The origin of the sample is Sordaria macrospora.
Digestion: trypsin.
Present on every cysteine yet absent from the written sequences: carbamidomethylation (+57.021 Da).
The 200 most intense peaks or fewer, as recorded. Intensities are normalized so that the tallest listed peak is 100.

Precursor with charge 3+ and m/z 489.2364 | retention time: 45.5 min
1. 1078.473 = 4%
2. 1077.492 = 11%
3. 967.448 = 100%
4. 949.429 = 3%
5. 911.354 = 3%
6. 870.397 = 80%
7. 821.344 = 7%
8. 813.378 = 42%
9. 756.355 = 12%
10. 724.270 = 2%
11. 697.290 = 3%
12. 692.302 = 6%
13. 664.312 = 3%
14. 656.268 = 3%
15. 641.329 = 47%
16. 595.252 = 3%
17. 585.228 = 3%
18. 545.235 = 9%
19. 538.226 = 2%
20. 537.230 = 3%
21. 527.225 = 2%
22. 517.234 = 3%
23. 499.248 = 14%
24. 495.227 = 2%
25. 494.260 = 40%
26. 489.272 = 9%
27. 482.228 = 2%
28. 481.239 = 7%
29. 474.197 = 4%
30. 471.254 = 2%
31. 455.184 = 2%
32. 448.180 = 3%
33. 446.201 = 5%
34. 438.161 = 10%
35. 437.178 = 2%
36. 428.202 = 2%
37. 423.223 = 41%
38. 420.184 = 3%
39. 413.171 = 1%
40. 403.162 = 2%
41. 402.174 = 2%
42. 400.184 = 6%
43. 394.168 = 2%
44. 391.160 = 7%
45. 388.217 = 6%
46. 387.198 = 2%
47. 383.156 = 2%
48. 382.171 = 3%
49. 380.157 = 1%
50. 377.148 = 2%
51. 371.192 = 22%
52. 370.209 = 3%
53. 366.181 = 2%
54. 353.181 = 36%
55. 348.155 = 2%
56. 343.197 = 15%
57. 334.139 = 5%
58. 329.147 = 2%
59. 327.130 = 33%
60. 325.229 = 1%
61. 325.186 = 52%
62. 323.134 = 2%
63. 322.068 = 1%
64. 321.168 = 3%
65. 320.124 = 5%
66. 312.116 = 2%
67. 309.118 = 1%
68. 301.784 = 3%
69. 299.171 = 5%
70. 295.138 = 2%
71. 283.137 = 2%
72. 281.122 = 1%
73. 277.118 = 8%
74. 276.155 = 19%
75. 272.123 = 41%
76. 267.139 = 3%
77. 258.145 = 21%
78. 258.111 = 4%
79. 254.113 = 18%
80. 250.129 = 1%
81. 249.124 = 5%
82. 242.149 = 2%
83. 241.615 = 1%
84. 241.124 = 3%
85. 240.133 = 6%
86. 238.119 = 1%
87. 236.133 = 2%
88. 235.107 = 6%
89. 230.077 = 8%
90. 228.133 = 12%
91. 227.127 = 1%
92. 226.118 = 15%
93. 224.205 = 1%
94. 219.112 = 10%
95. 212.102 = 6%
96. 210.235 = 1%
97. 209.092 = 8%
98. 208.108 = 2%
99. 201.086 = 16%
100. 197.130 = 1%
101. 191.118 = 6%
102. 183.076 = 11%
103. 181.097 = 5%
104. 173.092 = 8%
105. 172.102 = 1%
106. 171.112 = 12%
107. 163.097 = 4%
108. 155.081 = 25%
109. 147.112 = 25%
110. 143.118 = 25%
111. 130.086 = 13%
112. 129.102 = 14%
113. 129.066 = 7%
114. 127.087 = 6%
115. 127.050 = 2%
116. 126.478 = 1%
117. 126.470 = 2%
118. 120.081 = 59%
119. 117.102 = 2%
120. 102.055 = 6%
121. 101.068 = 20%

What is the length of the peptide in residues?
It has 14 residues.

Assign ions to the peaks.
  102.055 a1
  120.081 immonium F
  127.087 internal-PG-CO
  129.102 y1-H2O
  130.086 y1-NH3
  143.118 internal-AV-CO
  147.112 y1
  155.081 internal-PG
  171.112 internal-AV
  173.092 a2
  183.076 b2-H2O
  191.118 internal-FA-CO
  201.086 b2
  212.102 internal-PGG
  219.112 internal-FA
  226.118 internal-QP
  228.133 internal-VQ
  230.077 internal-GGD
  242.149 internal-AAV
  249.124 internal-FE-CO
  250.129 internal-FE-CO iso1
  254.113 b3-H2O
  258.145 y2-H2O
  272.123 b3
  276.155 y2
  277.118 internal-FE
  283.137 internal-QPG
  299.171 internal-AVQ
  320.124 internal-GDF
  321.168 y5++
  325.186 internal-VQP
  327.130 internal-PGGD
  334.139 internal-DFA
  343.197 a4
  348.155 internal-AFE
  353.181 b4-H2O
  366.181 internal-FAF
  370.209 internal-AAVQ
  371.192 b4
  391.160 internal-GDFA
  423.223 y3
  471.254 a5
  474.197 internal-PGGDF
  481.239 b5-H2O
  482.228 b5-NH3
  494.260 y4
  499.248 b5
  545.235 internal-PGGDFA
  641.329 y5
  756.355 y6
  813.378 y7
  870.397 y8
  967.448 y9
  1077.492 y10-H2O
  1078.473 y10-NH3

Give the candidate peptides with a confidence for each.
EAAVQPGGDFAFEK [0.99]

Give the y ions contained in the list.
y1, y2, y3, y4, y5, y6, y7, y8 and y9.

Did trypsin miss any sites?
No.

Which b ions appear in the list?
b2, b3, b4 and b5.